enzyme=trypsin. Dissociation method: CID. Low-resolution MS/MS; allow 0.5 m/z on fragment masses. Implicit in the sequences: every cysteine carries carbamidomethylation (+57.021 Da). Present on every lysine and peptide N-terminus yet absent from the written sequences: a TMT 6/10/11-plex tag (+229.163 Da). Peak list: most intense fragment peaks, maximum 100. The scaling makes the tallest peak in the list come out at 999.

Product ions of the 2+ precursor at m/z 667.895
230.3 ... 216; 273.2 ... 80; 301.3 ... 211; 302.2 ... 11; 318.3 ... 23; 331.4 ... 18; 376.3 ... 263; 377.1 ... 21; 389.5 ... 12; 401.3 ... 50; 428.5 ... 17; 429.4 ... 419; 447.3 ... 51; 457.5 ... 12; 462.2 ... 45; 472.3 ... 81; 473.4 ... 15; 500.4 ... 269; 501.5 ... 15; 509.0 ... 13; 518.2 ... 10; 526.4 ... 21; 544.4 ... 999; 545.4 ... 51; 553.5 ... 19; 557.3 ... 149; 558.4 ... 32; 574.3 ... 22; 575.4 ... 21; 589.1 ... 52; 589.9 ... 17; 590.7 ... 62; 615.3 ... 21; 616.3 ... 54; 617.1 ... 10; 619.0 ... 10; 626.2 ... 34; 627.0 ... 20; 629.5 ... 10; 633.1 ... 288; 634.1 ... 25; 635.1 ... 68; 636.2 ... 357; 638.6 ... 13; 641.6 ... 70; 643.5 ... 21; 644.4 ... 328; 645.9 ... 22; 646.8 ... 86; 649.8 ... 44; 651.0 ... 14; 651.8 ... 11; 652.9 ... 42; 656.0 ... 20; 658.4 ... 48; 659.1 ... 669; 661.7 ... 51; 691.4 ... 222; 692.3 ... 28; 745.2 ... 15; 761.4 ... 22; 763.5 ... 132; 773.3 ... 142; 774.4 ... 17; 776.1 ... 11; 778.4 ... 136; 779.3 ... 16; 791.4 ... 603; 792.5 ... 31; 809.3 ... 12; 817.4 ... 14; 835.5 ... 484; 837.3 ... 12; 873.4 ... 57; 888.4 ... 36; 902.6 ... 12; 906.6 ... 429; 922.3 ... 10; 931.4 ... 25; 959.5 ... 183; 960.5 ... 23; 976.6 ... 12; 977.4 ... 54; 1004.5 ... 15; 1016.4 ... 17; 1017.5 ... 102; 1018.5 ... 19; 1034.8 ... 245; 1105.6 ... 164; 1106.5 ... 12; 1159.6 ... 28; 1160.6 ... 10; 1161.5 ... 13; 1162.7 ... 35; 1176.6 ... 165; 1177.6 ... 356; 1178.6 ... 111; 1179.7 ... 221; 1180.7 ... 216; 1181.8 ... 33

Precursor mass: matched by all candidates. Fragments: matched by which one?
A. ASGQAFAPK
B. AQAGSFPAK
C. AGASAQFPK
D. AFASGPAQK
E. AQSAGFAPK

It is B, AQAGSFPAK. Series b and y, matched ions: 10 for A, 18 for B, 9 for C, 6 for D and 12 for E.

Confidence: 0.99
Assignments: 273.2: a1; 301.3: b1; 376.3: y1; 401.3: a2; 429.4: b2 or y2-H2O; 447.3: y2; 472.3: a3; 500.4: b3; 501.5: b3 M+1; 526.4: y3-H2O; 544.4: y3; 545.4: y3 M+1; 557.3: b4; 558.4: b4 M+1; 644.4: b5; 659.1: precursor-H2O++; 691.4: y4; 692.3: y4 M+1; 761.4: y5-NH3; 763.5: a6; 773.3: b6-H2O; 778.4: y5; 779.3: y5 M+1; 791.4: b6; 792.5: b6 M+1; 835.5: y6; 906.6: y7; 959.5: b8; 960.5: b8 M+1; 1017.5: y8-NH3; 1018.5: y8-NH3 M+1; 1034.8: y8